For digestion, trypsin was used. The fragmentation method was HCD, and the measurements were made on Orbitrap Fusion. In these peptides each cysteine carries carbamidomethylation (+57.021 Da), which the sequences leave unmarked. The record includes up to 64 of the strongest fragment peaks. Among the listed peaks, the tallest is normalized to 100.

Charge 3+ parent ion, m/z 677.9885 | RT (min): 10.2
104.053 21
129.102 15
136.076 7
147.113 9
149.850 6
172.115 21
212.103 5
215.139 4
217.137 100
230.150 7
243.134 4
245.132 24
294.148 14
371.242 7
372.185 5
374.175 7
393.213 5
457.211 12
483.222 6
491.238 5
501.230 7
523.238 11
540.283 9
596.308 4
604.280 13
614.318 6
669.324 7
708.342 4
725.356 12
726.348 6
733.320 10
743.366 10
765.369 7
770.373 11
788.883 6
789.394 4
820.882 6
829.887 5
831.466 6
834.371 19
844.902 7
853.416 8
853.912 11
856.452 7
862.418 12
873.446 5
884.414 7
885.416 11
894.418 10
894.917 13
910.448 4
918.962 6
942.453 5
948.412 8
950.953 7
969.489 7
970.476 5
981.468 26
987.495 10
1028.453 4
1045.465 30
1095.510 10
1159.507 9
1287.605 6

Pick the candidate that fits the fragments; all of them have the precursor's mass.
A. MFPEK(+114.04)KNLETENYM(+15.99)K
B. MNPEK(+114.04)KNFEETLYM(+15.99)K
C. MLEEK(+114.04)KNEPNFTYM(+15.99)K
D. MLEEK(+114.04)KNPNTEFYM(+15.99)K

Best fit: D

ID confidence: highly likely, 85%
Close rivals: MLEEKK(+114.04)NPNTEFYM(+15.99)K, less likely, 10%
Peak labels, taking the likeliest candidate: y1 +K = 147.113; y2 +M(+15.99) = 294.148; y3 +Y = 457.211; y4 +F = 604.280; y5 +E = 733.320; y6 +T = 834.371; y7 +N = 948.412; y8 +P = 1045.465; y8++ = 523.238; y9 +N = 1159.507; y10 +K = 1287.605; y11++ +K(+114.04) = 765.369; y12++ +E = 829.887; y13++ +E = 894.418; y14++ +L = 950.953; b2 +ML = 245.132; b3 +E = 374.175; b6 +EK(+114.04)K = 873.446; b7 +N = 987.495; y1-H2O = 129.102; y2-CH4SO = 230.150; y3-CH4SO = 393.213; y4-CH4SO = 540.283; y5-CH4SO = 669.324; y6-CH4SO = 770.373; y7-CH4SO = 884.414; y8-CH4SO = 981.468; y8-CH4SO++ = 491.238; y9-CH4SO = 1095.510; y12-H2O++ = 820.882; y13-CH4SO++ = 862.418; y13-H2O++ = 885.416; y14-CH4SO++ = 918.962; y14-NH3++ = 942.453; b7-H2O = 969.489; b7-NH3 = 970.476; a2 = 217.137; int(NP) = 212.103; int(LE-CO) = 215.139; int(LE) = 243.134; int(K(+114.04)K) = 371.242; int(EK(+114.04)) = 372.185; int(EEK(+114.04)-H2O) = 483.222; int(EEK(+114.04)) = 501.230; int(LEEK(+114.04)) = 614.318; imm. M = 104.053; imm. Y = 136.076; y13++ isotope = 894.917